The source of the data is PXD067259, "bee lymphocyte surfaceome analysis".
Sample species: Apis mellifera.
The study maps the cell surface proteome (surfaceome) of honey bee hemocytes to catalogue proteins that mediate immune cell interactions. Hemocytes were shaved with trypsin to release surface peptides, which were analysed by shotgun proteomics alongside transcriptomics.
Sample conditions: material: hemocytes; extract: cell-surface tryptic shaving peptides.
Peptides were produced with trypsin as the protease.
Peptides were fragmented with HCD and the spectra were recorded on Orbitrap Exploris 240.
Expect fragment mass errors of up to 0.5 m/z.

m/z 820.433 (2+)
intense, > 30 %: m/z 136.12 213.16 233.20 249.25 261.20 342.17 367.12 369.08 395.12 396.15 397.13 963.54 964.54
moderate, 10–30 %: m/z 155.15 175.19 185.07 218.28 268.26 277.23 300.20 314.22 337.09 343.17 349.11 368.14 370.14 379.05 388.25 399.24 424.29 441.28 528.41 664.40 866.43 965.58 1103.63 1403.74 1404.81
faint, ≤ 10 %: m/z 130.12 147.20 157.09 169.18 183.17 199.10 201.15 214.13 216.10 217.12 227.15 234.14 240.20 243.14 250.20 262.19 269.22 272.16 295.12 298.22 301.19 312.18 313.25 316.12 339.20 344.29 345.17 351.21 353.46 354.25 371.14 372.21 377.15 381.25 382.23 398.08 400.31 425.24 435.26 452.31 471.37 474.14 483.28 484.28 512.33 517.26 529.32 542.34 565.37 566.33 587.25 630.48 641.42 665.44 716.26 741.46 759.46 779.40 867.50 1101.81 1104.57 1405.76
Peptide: FIYISQEELEAVAK [0.99]
PTMs: none
Molecular formula: C76H118N16O24
Cleavages seen: 9 of 13
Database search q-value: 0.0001
Observed mass: 1638.851 Da
Explained peaks: 147.20 -> y1; 218.28 -> y2; 388.25 -> y4; 517.26 -> y5; 630.48 -> y6; 759.46 -> y7; 1103.63 -> y10; 261.20 -> b2; 424.29 -> b3; 130.12 -> y1-NH3; 201.15 -> y2-NH3; 300.20 -> y3-NH3; 741.46 -> y7-H2O; 243.14 -> b2-H2O; 1404.81 -> b12-H2O; 233.20 -> a2; 136.12 -> imm(Y); 425.24 -> b3 isotope; 1104.57 -> y10 isotope